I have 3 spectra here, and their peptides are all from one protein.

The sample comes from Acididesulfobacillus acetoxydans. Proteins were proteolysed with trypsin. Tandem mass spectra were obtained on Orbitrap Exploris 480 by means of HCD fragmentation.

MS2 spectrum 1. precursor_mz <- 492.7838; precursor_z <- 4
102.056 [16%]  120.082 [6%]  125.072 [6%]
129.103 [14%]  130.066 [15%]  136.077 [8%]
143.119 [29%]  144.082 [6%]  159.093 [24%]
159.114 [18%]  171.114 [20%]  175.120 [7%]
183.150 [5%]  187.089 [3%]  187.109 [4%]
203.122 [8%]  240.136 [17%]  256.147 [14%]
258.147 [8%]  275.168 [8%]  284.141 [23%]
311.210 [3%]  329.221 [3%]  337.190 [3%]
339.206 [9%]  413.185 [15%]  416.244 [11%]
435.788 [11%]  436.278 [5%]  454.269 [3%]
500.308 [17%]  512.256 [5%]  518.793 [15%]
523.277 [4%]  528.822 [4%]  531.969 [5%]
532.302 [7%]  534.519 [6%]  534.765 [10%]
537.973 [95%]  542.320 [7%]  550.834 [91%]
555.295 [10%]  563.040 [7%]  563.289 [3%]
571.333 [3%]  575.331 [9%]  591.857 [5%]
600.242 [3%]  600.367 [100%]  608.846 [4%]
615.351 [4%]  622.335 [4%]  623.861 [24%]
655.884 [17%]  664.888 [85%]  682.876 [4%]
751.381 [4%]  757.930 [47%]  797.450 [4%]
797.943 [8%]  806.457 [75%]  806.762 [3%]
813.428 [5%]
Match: VASVPWEVTELLRQKGR
How sure: 0.99
Annotation: y10^2+ 600.367 | y13^3+ 537.973 | y9^2+ 550.834 | y11^2+ 664.888 | y13^2+ 806.457 | y12^2+ 757.930 | a2 143.119 | imm. W 159.093 | internal-PW 284.141 | b2 171.114 | internal-SV-CO 159.114 | y11-H2O^2+ 655.884 | y8^2+ 500.308 | b3-H2O 240.136 | imm. E 102.056 | internal-PWE 413.185 | internal-PW-CO 256.147 | y7^2+ 435.788 | b4-H2O 339.206 | b3 258.147 | y13-NH3^2+ 797.943 | y1 175.120 | y9-NH3^2+ 542.320 | y10-NH3^2+ 591.857 | internal-VPWE 512.256 | b7-H2O 751.381 | b6-H2O 622.335 | internal-SV 187.109 | y13-H2O^2+ 797.450 | b5 454.269

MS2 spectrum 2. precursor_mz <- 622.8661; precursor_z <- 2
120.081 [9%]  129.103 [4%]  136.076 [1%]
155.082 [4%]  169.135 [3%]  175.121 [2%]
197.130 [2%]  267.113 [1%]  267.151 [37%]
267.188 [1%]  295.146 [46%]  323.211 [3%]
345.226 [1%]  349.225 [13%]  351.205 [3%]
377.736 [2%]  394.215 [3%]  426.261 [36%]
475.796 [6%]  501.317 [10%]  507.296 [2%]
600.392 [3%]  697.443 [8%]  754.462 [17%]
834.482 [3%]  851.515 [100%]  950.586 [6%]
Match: FFVPGPVGVVAR
How sure: 0.99
Annotation: y9 851.515 | b2 295.146 | a2 267.151 | y9^2+ 426.261 | y8 754.462 | y7^2+ 349.225 | y5 501.317 | imm. F 120.081 | y7 697.443 | y10^2+ 475.796 | y10 950.586 | internal-PG 155.082 | internal-VP-CO 169.135 | b3 394.215 | y9-NH3 834.482 | internal-VPGP 351.205 | y6 600.392 | y1 175.121 | y8^2+ 377.736 | internal-VP 197.130 | internal-PGPVGV 507.296 | y3 345.226

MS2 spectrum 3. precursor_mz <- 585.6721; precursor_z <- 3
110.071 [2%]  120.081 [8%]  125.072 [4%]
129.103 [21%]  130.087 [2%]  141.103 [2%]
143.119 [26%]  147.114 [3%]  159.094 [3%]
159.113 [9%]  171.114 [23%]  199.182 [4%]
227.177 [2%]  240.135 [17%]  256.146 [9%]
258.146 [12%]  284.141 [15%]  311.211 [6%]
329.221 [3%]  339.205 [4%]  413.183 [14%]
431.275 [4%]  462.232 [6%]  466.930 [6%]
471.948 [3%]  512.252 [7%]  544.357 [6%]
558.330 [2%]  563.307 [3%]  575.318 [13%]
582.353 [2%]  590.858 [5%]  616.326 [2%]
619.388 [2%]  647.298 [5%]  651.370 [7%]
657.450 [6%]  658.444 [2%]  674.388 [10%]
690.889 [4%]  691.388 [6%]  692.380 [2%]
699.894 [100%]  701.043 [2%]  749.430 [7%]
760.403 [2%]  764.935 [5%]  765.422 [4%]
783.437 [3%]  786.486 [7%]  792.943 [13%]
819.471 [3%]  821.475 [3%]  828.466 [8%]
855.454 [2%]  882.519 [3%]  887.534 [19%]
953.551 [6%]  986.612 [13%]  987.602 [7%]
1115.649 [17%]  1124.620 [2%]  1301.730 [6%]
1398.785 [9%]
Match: VASVPWEVTELLRQK
How sure: 0.99
Annotation: y11^2+ 699.894 | a2 143.119 | b2 171.114 | y1-H2O 129.103 | y7 887.534 | y9 1115.649 | b3-H2O 240.135 | internal-PW 284.141 | internal-PWE 413.183 | y8 986.612 | y13^2+ 792.943 | b3 258.146 | y11 1398.785 | internal-PW-CO 256.146 | y14^2+ 828.466 | y12^2+ 749.430 | y6 786.486 | internal-VPWE 512.252 | y10^2+ 651.370 | y11-NH3^2+ 691.388 | y10 1301.730 | y5 657.450 | y4 544.357 | b4-H2O 339.205 | y11-H2O^2+ 690.889 | y3 431.275 | y1 147.114 | imm. W 159.094 | y9^2+ 558.330 | y1-NH3 130.087
Further peaks fit a co-eluting peptide: ILDLRGDVAKVLESAR, charge 3, m/z 585.68; its peaks: b2 227.177 | y4 462.232 | y5 575.318 | y6 674.388 | b7 783.437 | b9 953.551

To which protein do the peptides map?
Succinate--CoA ligase [ADP-forming] subunit alpha (sucD, A0A8S0VX09).

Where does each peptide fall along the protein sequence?
FFVPGPVGVVAR (142-153), VASVPWEVTELLRQK (272-286), VASVPWEVTELLRQKGR (272-288).

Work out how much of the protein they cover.
9% of the sequence (29 out of 309 residues).